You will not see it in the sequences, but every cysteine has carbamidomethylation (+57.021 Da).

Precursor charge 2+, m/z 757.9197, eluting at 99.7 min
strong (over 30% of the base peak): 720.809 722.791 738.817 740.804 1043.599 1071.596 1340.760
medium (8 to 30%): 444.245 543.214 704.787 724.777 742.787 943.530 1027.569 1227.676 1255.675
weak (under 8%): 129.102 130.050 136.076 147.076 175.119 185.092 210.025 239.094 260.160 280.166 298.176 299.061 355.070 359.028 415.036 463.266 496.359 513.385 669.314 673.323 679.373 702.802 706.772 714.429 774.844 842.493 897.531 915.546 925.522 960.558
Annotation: y1 = 147.076; y2 = 260.160; y4 = 444.245; b4 = 496.359; b5 = 714.429; b6 = 842.493; b7 = 943.530; b8 = 1071.596; b10 = 1255.675; y1-NH3 = 130.050; b7-H2O = 925.522; b7-H2O²⁺ = 463.266; a7 = 915.546; a8 = 1043.599; a10 = 1227.676
Assignment: RLLIW[Dioxidation]QTQPSLQ (prob. 90%)
Monoisotopic mass: 1513.8253 Da
Bonds covered: 7 of 11
Protein: Uncharacterized protein (CHLRE_17g721300v5, A8J6F2)
Taxon: Chlamydomonas reinhardtii
Order taken from the database: R1-I4, P9-S10

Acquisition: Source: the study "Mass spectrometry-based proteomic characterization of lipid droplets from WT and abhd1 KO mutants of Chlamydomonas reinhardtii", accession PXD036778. Origin (species): Chlamydomonas reinhardtii. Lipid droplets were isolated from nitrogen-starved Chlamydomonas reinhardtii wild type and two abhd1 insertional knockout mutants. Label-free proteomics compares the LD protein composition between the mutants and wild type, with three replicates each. Experimental condition: material: isolated lipid droplets; treatment: nitrogen starvation; genotype: abhd1-1 knockout. Digestion of the proteins employed trypsin. Measured on Q Exactive HF.